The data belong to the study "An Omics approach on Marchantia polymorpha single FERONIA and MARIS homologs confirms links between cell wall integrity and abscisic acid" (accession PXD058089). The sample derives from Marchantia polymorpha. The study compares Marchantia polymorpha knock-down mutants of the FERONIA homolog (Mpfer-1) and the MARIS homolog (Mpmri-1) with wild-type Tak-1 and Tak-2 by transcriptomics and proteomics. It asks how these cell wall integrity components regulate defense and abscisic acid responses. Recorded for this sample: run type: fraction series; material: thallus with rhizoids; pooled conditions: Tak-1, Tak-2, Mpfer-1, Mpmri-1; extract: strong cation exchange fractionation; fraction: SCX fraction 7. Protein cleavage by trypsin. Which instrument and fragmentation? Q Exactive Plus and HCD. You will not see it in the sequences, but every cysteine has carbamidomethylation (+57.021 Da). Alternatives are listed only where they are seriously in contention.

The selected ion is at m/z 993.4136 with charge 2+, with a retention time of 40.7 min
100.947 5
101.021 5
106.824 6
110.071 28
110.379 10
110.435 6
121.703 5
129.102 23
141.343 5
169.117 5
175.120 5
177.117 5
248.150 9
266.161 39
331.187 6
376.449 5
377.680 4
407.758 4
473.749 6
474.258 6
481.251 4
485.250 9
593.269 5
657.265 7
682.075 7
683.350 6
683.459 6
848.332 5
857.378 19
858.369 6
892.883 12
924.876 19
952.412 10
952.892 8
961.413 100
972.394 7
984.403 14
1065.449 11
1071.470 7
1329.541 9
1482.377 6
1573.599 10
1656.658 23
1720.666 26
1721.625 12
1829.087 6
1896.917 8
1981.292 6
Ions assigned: 175.12: y1 +R, 485.25: y3 +YF, 857.38: y6 +NEE, 972.39: y7 +D, 1071.47: y8 +V, 1329.54: y10 +EE, 1573.60: y12 +ED, 1720.67: y13 +M[Oxidation], 924.88: y14^2 +K, 266.16: b2 +HK, 657.27: b5 +M[Oxidation]ED, 1656.66: y13-CH4SO, 892.88: y14-CH4SO^2, 248.15: b2-H2O, 593.27: b5-CH4SO, 1065.45: b9-CH4SO, 961.41: precursor-CH4SO^2, 984.40: precursor-H2O^2, 110.07: imm. H
Top candidate: HKM[Oxidation]EDEEVDNEEYFR
Estimated confidence: 0.99
Not ruled out: none in contention
Mods: oxidation on M3
Elemental formula: C83H120N22O33S
Precursor error: +0.9 ppm
Bond coverage: 9 of 14
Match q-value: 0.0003
Species: Marchantia polymorpha
Stretches of unproven order: E4-D5, N10-E12, Y13-F14